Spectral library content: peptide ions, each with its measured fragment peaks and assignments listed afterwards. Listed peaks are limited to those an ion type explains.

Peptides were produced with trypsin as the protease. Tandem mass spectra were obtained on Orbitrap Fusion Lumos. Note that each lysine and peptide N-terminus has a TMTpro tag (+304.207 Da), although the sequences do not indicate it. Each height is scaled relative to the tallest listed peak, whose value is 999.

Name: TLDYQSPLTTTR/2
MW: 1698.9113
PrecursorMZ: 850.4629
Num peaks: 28
175.118 134 y1
211.144 29 internal PL
259.139 39 y2-NH3
294.180 33 internal PLT-H2O
305.213 80 cleaved tag
312.191 40 internal PLT
360.187 44 y3-NH3
378.266 50 a1
399.223 32 internal SPLT
406.262 262 b1
461.233 38 y4-NH3
478.261 33 y4
519.345 81 b2
634.374 533 b3
671.370 72 y6-NH3
688.398 203 y6
775.432 156 y7
797.437 99 b4
841.455 228 precursor-H2O++
903.487 111 y8
925.493 220 b5
994.513 86 b6-H2O
1012.526 217 b6
1048.549 32 y9-H2O
1066.550 999 y9
1181.573 171 y10
1222.663 62 b8
1294.663 238 y11
Estimated probability: 0.99

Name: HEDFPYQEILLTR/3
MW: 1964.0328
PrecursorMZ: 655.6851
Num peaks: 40
120.080 79 Imm-F
175.119 101 y1
221.640 93 b1++
233.128 147 internal PY-CO
258.108 40 internal QE
259.139 44 y2-NH3
261.123 60 internal PY
276.166 41 y2
286.161 142 b2++
292.128 34 internal YQ
334.670 67 b3-H2O++
343.675 999 b3++
371.192 37 internal QEI
372.223 25 y3-NH3
389.181 57 internal PYQ
389.250 87 y3
414.279 59 a1
417.209 261 b4++
421.171 29 internal YQE
427.757 29 y7-H2O++
442.273 194 b1
465.735 232 b5++
484.277 37 internal QEIL
502.333 199 y4
518.222 56 internal PYQE
547.267 33 b6++
566.824 25 y9++
571.317 70 b2
615.417 230 y5
686.342 500 b3
726.450 36 y6-H2O
744.459 317 y6
805.414 147 a4
833.410 324 b4
854.504 45 y7-H2O
855.489 116 y7-NH3
872.518 434 y7
1035.582 329 y8
1132.634 319 y9
1279.696 25 y10
Estimated probability: 0.99